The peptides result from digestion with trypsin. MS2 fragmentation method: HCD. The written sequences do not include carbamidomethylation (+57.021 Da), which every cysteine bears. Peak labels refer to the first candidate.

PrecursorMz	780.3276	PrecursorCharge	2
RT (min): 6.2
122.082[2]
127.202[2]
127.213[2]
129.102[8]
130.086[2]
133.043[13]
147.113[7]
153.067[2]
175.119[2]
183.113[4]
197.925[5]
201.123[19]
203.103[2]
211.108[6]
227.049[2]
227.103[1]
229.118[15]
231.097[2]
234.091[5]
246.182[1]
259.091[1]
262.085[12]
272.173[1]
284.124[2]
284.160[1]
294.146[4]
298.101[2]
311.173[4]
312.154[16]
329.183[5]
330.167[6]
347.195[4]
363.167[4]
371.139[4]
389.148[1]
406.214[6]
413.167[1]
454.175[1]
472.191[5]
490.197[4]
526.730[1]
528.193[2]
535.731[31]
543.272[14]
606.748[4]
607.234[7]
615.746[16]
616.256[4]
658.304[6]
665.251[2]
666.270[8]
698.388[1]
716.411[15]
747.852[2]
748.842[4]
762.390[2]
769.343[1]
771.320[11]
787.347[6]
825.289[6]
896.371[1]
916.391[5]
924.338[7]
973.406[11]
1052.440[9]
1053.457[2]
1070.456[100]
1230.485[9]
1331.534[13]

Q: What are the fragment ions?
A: y1 = 147.113 | y2 = 246.182 | y3 = 406.214 | y4 = 543.272 | y5 = 658.304 | y6 = 787.347 | y7 = 916.391 | y8 = 973.406 | y9 = 1070.456 | y9++ = 535.731 | y10 = 1230.485 | y10++ = 615.746 | y11 = 1331.534 | y11++ = 666.270 | b2 = 229.118 | b3 = 330.167 | b4 = 490.197 | y1-H2O = 129.102 | y1-NH3 = 130.086 | y6-H2O = 769.343 | y9-H2O = 1052.440 | y9-H2O++ = 526.730 | y10-H2O++ = 606.748 | y10-NH3++ = 607.234 | b2-H2O = 211.108 | b3-H2O = 312.154 | b4-H2O = 472.191 | a2 = 201.123 | p-H2O++ = 771.320 | int EE-CO = 231.097 | int TC-CO = 234.091 | int EE = 259.091 | int TC = 262.085 | int PGE = 284.124 | int PGEE = 413.167 | int PGEED = 528.193 | int PGEEDH = 665.251 | imm C(cam) = 133.043

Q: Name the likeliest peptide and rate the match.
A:
  EVTCPGEEDHCVK	confident

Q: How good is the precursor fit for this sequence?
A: Error +0.9 ppm vs. calculated m/z 780.3269.

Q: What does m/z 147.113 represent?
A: The peak at m/z 147.113 belongs to y1, i.e. the last residue (K), charge 1+.

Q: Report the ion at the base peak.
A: mz=1070.456; ion=y9; description=the last 9 residues (PGEEDHCVK), charge 1+

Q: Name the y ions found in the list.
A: y1, y2, y3, y4, y5, y6, y7, y8, y9, y10 and y11.